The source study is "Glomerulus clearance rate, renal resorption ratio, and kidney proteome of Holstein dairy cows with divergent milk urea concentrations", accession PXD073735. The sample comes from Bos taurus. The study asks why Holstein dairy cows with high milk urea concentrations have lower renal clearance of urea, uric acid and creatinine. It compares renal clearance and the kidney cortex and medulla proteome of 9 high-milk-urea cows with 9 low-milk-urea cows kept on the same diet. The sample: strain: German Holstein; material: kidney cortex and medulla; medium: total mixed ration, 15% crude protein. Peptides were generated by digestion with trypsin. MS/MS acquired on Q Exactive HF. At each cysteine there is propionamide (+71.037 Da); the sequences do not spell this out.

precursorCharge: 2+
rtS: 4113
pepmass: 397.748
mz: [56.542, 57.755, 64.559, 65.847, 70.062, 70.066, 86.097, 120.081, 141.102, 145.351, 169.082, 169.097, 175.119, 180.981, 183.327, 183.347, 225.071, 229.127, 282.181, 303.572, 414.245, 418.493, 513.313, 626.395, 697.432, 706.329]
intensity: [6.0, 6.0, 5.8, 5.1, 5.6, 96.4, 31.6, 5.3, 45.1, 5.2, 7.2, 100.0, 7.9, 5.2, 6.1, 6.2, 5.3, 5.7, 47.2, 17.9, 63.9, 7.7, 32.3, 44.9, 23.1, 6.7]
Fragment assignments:
175.12,y1
513.31,y5
626.40,y6
169.10,b2
282.18,b3
141.10,a2
70.07,immonium P
86.10,immonium L/I
Putative peptide: APLLAPGR (moderate, 80%)